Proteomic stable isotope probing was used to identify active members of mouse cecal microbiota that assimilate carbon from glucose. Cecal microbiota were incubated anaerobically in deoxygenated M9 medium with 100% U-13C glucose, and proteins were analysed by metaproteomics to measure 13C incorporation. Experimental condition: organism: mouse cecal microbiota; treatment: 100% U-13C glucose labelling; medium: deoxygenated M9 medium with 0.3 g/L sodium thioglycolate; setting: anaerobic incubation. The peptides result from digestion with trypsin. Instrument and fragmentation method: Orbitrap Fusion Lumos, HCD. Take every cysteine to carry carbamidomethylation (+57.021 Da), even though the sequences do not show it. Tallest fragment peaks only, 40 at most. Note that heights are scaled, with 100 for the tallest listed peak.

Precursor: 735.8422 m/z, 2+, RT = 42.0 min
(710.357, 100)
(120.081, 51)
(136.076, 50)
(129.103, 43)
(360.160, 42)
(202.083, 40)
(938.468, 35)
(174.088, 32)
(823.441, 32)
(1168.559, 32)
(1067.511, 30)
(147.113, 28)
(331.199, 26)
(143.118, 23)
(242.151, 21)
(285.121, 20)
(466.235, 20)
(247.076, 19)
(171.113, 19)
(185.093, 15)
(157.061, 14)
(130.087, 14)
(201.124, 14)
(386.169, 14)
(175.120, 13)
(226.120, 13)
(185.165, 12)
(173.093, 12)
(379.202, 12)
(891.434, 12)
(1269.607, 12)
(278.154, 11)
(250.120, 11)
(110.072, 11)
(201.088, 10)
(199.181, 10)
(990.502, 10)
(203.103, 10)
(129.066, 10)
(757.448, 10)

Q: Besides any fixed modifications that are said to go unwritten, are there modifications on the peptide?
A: The answer is no.

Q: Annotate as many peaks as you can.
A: [(147.113, "y1+"), (278.154, "y2+"), (379.202, "y3+"), (466.235, "y4+"), (710.357, "y6+"), (823.441, "y7+"), (938.468, "y8+"), (1067.511, "y9+"), (1168.559, "y10+"), (1269.607, "y11+"), (202.083, "b2+"), (129.103, "y1-H2O+"), (130.087, "y1-NH3+"), (285.121, "b3-H2O+"), (386.169, "b4-H2O+"), (174.088, "a2+"), (185.093, "int. TT-H2O"), (203.103, "int. TT"), (120.081, "Imm-F")]

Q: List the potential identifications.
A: NSTTEDLPFSTMK (0.99)

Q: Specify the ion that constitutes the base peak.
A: The signal at m/z 710.357 is annotated y6+: the last 6 residues (PFSTMK), charge 1+.

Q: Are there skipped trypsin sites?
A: Missed cleavages: none.